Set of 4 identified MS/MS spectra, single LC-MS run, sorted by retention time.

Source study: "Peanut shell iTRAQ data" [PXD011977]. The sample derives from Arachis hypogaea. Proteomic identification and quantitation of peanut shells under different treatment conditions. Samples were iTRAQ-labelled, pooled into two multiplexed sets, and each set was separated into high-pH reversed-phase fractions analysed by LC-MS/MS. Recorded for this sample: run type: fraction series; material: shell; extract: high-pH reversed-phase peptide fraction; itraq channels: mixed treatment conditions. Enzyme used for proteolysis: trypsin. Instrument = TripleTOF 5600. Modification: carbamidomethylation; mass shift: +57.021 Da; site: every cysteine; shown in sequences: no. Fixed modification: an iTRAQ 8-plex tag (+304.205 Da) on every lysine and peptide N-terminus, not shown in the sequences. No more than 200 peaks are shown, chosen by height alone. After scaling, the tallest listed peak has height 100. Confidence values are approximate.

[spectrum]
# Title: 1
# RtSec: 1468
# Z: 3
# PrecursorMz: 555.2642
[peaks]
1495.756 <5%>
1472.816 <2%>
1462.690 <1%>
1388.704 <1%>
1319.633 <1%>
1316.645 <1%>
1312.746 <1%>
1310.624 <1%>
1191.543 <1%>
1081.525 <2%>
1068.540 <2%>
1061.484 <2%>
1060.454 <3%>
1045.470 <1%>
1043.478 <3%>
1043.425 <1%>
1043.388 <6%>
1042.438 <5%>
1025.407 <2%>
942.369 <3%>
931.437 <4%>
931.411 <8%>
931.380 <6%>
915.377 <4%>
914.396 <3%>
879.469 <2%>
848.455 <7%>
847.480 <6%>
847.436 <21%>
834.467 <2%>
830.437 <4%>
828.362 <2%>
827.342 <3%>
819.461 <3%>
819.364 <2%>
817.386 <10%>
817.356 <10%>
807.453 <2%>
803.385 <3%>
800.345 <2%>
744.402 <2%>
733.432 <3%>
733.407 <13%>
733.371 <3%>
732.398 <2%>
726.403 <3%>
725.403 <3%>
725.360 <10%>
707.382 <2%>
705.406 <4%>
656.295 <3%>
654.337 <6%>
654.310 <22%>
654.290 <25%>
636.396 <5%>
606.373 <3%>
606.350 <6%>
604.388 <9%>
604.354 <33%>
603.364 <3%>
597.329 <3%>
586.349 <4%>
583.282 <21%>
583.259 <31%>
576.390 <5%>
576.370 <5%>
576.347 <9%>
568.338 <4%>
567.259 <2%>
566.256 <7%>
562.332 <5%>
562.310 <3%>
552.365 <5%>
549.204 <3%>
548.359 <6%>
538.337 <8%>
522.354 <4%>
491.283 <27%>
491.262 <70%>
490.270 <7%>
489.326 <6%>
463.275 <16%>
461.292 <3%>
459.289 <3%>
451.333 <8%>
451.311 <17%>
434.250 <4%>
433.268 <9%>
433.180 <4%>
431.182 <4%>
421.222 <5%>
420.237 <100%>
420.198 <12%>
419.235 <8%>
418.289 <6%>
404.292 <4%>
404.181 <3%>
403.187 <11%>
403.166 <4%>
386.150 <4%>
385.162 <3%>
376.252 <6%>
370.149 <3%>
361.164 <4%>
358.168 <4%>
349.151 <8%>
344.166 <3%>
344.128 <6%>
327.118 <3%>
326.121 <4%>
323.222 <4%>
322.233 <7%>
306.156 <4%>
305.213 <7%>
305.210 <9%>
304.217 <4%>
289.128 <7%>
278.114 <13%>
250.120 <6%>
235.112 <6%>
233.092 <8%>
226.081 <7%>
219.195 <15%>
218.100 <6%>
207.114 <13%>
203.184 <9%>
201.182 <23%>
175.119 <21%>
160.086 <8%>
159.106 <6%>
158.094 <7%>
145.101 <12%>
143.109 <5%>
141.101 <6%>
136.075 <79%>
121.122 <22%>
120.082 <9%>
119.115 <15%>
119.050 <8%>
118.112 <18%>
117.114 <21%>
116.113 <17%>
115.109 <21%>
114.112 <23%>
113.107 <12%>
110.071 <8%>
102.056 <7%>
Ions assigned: 102.056 -> imm E | 113.107 -> tag reporter | 114.112 -> tag reporter | 115.109 -> tag reporter | 116.113 -> tag reporter | 117.114 -> tag reporter | 118.112 -> tag reporter | 119.115 -> tag reporter | 121.122 -> tag reporter | 136.075 -> imm Y | 158.094 -> y1-NH3 | 175.119 -> y1 | 250.120 -> internal NY-CO | 278.114 -> internal NY | 289.128 -> y2-NH3 | 305.210 -> whole tag | 306.156 -> y2 | 349.151 -> internal NYA | 403.166 -> y3-NH3 | 420.198 -> y3 | 420.237 -> b1 | 463.275 -> a2 | 491.283 -> b2 | 576.370 -> a3 | 583.259 -> y4 | 586.349 -> b3-H2O | 604.354 -> b3 | 654.310 -> y5 | 705.406 -> a4 | 733.407 -> b4 | 800.345 -> y6-NH3 | 817.356 -> y6 | 847.436 -> b5 | 931.411 -> y7 | 1042.438 -> y8-H2O | 1043.425 -> y8-NH3 | 1060.454 -> y8 | 1081.525 -> b7
Peptide call: N[Deamidated]ALENYAYNMR, probability 99%
Monoisotopic mass: 1662.7979 Da

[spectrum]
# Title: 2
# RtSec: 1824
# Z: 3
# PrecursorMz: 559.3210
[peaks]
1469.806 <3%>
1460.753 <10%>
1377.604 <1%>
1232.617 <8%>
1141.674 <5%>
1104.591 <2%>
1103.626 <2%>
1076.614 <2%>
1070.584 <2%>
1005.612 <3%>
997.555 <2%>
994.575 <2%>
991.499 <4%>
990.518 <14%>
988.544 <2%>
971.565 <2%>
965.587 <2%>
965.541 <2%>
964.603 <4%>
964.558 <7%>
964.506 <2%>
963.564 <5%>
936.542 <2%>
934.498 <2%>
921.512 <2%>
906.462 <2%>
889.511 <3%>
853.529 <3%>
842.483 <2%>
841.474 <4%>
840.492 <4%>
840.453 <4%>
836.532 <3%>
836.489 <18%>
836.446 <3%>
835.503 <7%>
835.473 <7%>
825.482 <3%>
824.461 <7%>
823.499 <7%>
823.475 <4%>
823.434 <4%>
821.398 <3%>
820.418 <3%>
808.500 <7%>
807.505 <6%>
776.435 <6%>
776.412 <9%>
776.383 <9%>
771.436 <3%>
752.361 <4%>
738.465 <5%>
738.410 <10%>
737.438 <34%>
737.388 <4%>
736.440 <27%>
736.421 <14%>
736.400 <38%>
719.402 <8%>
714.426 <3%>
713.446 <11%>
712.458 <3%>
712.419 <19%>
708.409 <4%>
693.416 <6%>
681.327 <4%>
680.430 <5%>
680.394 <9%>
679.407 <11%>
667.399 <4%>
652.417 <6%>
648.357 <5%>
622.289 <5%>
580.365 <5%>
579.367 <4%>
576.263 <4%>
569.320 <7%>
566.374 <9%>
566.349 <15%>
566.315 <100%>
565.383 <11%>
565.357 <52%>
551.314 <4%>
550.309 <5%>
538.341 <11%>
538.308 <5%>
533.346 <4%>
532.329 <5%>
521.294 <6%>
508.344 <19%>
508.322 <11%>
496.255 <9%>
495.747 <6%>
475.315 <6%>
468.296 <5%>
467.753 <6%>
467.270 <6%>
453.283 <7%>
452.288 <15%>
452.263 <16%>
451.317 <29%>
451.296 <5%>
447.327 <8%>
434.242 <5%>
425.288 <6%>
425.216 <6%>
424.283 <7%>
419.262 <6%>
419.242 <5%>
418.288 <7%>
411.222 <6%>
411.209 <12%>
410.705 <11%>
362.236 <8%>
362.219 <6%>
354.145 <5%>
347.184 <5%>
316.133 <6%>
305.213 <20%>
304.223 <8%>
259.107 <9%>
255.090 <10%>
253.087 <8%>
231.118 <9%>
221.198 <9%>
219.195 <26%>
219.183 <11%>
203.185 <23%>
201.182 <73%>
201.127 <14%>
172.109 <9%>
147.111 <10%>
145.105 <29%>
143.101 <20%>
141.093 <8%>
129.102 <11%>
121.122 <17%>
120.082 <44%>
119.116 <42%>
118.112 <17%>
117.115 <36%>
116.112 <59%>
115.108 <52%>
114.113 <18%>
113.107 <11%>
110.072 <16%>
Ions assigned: 113.107 -> tag reporter | 114.113 -> tag reporter | 115.108 -> tag reporter | 116.112 -> tag reporter | 117.115 -> tag reporter | 118.112 -> tag reporter | 119.116 -> tag reporter | 121.122 -> tag reporter | 305.213 -> whole tag | 424.283 -> a1 | 451.317 -> y1 | 452.288 -> b1 | 453.283 -> b1 isotope | 508.344 -> y2 | 538.341 -> a2 | 565.357 -> y3 | 566.315 -> b2 | 679.407 -> b3 | 712.419 -> y4 | 719.402 -> b4-NH3 | 736.421 -> b4 | 807.505 -> a5 | 808.500 -> a5 isotope | 823.434 -> y5-NH3 | 835.503 -> b5 | 840.492 -> y5 | 963.564 -> b6 | 964.558 -> b6 isotope
Peptide call: FNIGVQFGGK picked at isotope +1, probability 90%
Monoisotopic mass: 1673.9714 Da

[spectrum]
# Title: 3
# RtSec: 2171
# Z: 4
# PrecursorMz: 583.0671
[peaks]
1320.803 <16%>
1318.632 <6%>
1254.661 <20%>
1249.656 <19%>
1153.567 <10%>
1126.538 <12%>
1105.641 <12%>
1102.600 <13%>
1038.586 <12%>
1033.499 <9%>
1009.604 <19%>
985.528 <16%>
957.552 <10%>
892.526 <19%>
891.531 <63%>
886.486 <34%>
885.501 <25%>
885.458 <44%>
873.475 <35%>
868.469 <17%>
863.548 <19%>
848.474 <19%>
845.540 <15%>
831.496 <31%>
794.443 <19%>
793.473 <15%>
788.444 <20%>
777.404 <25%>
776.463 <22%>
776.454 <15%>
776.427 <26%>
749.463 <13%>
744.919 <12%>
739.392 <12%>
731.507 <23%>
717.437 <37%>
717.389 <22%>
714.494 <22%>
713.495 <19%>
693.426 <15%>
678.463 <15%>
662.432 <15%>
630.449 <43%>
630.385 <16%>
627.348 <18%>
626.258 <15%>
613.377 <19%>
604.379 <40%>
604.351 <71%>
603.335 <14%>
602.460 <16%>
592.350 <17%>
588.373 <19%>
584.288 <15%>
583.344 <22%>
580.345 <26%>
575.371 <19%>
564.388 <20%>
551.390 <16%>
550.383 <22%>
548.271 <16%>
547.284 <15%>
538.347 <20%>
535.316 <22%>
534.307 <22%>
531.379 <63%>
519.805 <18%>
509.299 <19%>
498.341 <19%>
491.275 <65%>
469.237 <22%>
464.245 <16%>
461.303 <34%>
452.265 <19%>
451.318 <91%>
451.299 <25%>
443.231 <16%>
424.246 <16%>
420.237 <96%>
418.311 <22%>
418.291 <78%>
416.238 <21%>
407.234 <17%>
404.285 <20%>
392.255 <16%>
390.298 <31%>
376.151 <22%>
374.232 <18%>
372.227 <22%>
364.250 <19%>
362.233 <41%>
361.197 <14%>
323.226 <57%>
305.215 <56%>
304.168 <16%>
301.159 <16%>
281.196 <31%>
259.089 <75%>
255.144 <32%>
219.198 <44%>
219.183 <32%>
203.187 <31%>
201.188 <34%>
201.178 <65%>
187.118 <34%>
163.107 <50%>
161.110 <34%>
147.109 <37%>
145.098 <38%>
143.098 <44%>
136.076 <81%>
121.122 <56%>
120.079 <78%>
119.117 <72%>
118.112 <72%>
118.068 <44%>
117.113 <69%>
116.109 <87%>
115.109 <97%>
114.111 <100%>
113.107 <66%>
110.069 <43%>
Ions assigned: 113.107 -> tag reporter | 114.111 -> tag reporter | 115.109 -> tag reporter | 116.109 -> tag reporter | 117.113 -> tag reporter | 118.112 -> tag reporter | 119.117 -> tag reporter | 121.122 -> tag reporter | 136.076 -> imm Y | 305.215 -> whole tag | 392.255 -> a1 | 420.237 -> b1 | 451.318 -> y1 | 491.275 -> b2 | 550.383 -> y2 | 551.390 -> y2 isotope | 604.351 -> b3 | 717.437 -> b4 | 776.454 -> y4-NH3 | 793.473 -> y4 | 831.496 -> b5 | 885.501 -> b6-NH3 | 1102.600 -> b8
Peptide call: N[Deamidated]AIINAAELASYDQVK, probability 99%
Monoisotopic mass: 2328.2787 Da

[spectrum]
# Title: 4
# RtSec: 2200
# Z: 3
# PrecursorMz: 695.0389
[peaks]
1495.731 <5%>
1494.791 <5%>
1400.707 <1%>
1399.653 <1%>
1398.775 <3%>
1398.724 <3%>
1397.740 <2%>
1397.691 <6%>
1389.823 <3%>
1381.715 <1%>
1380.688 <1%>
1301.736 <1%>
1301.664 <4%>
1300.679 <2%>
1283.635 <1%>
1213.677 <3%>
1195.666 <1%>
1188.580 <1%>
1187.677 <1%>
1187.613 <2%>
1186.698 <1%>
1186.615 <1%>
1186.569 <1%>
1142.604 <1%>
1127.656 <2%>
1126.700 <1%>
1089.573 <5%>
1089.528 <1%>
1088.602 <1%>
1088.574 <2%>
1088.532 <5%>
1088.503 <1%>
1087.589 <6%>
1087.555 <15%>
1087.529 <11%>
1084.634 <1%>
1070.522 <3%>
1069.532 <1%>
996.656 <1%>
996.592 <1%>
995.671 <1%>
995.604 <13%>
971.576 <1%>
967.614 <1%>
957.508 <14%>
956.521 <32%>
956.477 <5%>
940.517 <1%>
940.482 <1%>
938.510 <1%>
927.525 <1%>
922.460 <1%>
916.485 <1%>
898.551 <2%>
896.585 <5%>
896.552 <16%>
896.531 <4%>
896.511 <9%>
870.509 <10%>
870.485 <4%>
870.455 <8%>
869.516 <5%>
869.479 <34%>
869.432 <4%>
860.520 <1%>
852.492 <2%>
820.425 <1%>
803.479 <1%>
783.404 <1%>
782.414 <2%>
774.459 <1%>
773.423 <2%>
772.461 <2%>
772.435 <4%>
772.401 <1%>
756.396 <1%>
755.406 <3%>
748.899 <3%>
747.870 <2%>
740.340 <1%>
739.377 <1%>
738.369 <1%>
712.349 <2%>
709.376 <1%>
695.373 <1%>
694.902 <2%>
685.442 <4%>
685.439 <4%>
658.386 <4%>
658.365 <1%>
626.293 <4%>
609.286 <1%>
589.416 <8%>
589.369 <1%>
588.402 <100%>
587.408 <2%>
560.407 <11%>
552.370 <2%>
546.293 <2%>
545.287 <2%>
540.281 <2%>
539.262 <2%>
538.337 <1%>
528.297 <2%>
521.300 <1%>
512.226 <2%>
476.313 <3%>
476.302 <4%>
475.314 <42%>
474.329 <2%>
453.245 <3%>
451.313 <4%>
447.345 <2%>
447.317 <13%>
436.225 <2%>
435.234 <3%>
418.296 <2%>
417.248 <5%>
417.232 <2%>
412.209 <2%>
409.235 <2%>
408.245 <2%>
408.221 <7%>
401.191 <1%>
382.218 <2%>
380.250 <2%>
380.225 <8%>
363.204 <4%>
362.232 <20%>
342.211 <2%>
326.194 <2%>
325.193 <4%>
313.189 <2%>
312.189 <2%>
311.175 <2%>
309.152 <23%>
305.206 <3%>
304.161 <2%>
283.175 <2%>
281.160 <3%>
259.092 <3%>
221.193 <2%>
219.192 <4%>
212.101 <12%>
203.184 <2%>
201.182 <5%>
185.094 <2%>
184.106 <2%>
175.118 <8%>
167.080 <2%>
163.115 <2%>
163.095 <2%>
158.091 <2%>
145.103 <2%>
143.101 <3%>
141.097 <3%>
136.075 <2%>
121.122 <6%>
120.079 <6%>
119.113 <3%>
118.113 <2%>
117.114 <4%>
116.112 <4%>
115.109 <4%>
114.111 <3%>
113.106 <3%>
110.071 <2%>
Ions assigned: 113.106 -> tag reporter | 114.111 -> tag reporter | 115.109 -> tag reporter | 116.112 -> tag reporter | 117.114 -> tag reporter | 118.113 -> tag reporter | 119.113 -> tag reporter | 121.122 -> tag reporter | 158.091 -> y1-NH3 | 167.080 -> internal SP-H2O | 175.118 -> y1 | 184.106 -> internal PN-CO | 185.094 -> internal SP | 212.101 -> internal PN | 304.161 -> y2 | 305.206 -> whole tag | 309.152 -> internal PPN | 311.175 -> internal PNV | 362.232 -> b1 | 408.221 -> internal PPNV | 417.248 -> y3 | 435.234 -> y7(2+) | 447.317 -> a2 | 453.245 -> internal PNLQ | 475.314 -> b2 | 476.313 -> b2 isotope | 528.297 -> y4-NH3 | 539.262 -> internal PPNVM | 545.287 -> y4 | 546.293 -> y4 isotope | 560.407 -> a3 | 588.402 -> b3 | 626.293 -> internal PPNVMS | 658.386 -> y5 | 685.442 -> b4 | 695.373 -> internal PNLQIE | 747.870 -> y13(2+) | 755.406 -> y6-NH3 | 772.435 -> y6 | 852.492 -> y15-NH3(2+) | 869.479 -> y7 | 870.485 -> y7 isotope | 896.552 -> b6 | 938.510 -> y8-H2O | 956.521 -> y8 | 967.614 -> a7 | 995.604 -> b7 | 996.592 -> b7 isotope | 1069.532 -> y9-H2O | 1070.522 -> y9-NH3 | 1087.555 -> y9 | 1126.700 -> b8 | 1186.615 -> y10 | 1187.613 -> y10 isotope | 1195.666 -> b9-H2O | 1213.677 -> b9 | 1283.635 -> y11-NH3 | 1300.679 -> y11 | 1301.664 -> y11 isotope | 1380.688 -> y12-NH3 | 1397.740 -> y12 | 1398.724 -> y12 isotope | 1494.791 -> y13
Peptide call: GLLPPNVMSPNLQIER picked at isotope +1, probability 90%
Monoisotopic mass: 2081.1610 Da